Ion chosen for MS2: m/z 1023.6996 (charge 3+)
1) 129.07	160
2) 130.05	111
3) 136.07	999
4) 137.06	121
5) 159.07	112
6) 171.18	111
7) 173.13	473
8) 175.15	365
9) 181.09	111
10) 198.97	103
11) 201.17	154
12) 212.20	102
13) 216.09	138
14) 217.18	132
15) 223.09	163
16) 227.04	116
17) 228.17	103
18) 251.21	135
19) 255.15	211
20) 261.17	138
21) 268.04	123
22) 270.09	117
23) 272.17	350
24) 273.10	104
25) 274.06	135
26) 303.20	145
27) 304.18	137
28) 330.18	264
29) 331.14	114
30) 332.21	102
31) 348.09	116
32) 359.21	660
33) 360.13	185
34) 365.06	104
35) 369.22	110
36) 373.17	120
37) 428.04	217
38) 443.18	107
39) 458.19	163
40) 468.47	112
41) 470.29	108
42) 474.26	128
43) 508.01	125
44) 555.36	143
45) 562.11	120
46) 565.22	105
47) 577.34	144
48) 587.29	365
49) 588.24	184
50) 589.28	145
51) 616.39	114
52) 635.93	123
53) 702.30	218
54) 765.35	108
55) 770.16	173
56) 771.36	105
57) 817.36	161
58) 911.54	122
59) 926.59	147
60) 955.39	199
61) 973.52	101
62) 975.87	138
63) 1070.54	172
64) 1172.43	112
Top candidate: not identified

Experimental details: The sample is from Mus musculus. The mass spectrometer was Orbitrap Fusion Lumos. The fragment scans are low resolution (about ±0.5 m/z).